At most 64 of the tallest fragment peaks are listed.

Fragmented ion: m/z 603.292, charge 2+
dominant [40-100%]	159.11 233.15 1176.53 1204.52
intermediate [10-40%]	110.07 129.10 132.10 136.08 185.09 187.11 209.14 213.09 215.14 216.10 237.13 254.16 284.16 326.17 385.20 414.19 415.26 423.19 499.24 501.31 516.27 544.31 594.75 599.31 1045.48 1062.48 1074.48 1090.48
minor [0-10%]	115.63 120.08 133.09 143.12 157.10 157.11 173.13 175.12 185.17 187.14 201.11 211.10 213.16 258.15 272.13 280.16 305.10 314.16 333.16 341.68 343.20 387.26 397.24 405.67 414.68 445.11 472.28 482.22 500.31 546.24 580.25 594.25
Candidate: RPMNQMSQTL - very high
Modifications: none; Theoretical neutral mass: 1204.5693 Da; Share of listed intensity explained: 25%; Bond coverage: 7 of 9; Order not shown by the fragments: R1-P2, M6-S7
Peak labels:
- y1 +L, 132.10
- y2 +T, 233.15
- b2 +RP, 254.16
- b3 +M, 385.20
- b4 +N, 499.24
- b5(2+) +Q, 314.16
- b7(2+) +MS, 423.19
- b9 +QT, 1074.48
- y2-18, 215.14
- y3-18, 343.20
- b2-17, 237.13
- b4-17, 482.22
- b7-18(2+), 414.19
- b7-17(2+), 414.68

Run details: The origin of the sample is Homo sapiens. The sample: material: primary tumor tissue (colon); clinical group: gastrointestinal stromal tumor; extract: HLA class I peptides (W6/32 immunoprecipitation). Undigested sample; no protease applied. Source instrument: Orbitrap Ascend.